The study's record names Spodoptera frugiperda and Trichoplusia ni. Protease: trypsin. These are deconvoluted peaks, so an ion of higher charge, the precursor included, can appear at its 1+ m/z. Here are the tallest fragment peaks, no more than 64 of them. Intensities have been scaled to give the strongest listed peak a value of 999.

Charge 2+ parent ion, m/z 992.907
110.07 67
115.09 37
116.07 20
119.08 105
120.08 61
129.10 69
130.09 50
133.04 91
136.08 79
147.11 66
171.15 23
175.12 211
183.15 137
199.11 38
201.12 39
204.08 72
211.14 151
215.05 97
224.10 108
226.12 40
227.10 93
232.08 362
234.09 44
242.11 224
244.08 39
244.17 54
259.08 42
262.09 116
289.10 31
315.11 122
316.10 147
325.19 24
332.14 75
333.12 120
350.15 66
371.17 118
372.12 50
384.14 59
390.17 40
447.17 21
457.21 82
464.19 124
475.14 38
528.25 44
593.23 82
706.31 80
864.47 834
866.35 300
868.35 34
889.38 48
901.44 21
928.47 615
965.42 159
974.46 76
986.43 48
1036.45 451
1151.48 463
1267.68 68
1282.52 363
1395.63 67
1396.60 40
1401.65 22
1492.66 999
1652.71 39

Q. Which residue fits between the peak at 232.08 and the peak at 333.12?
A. The residue mass of threonine (T) is 101.05, which matches the gap of 101.04.

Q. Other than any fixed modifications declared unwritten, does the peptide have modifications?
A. Yes, this peptide carries carbamidomethylation on C2, carbamidomethylation on C4, carbamidomethylation on C11 and carbamidomethylation on C14.

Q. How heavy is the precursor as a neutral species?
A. Neutral mass = 2 × (m/z − 1.00728) = 1983.799 Da.

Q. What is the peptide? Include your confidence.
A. AC[Carbamidomethyl]TC[Carbamidomethyl]PLMDAVC[Carbamidomethyl]LEC[Carbamidomethyl]ER
Probability correct: 0.99

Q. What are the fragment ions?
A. Imm-C(cam) = 133.04; y1+ = 175.12; PL-CO internal = 183.15; a2+ = 204.08; PL internal = 211.14; b2+ = 232.08; C[Carbamidomethyl]T-CO internal = 234.09; C[Carbamidomethyl]T-H2O internal = 244.08; C[Carbamidomethyl]T internal = 262.09; b3-H2O+ = 315.11; b3+ = 333.12; C[Carbamidomethyl]PL internal = 371.17; y3-NH3+ = 447.17; PLMD internal = 457.21; y3+ = 464.19; b4-H2O+ = 475.14; PLMDA internal = 528.25; y4+ = 593.23; y5+ = 706.31; y6+ = 866.35; y7+ = 965.42; y8+ = 1036.45; y9+ = 1151.48; y10+ = 1282.52; y12+ = 1492.66